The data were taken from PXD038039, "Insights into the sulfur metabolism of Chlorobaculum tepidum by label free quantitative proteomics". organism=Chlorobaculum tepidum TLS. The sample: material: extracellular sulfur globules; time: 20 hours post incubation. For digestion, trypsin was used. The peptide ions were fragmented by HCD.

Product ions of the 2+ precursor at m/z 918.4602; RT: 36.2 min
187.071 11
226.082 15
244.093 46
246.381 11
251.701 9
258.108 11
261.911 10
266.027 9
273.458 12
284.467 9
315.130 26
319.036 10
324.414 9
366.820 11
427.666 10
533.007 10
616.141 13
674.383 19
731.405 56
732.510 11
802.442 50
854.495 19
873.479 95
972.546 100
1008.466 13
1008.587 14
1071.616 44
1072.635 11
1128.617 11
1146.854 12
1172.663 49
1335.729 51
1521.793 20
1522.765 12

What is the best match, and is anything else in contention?
NEAGEYTVVAAGPTTSIR
How sure: 0.99

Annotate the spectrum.
y10 = 972.546 | y9 = 873.479 | y7 = 731.405 | y13 = 1335.729 | y8 = 802.442 | y12 = 1172.663 | b2 = 244.093 | y11 = 1071.616 | b3 = 315.130 | y15 = 1521.793 | y6 = 674.383 | b2-H2O = 226.082 | int. EAG = 258.108 | int. GE = 187.071

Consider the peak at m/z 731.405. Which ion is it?
The ion y7 accounts for m/z 731.405: the last 7 residues (GPTTSIR), charge 1+.

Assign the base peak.
The ion y10 accounts for m/z 972.546: the last 10 residues (VAAGPTTSIR), charge 1+.

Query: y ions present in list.
y6, y7, y8, y9, y10, y11, y12, y13 and y15.

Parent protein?
Fumarate hydratase class I (fumA, Q8KE57), residues 374 to 391.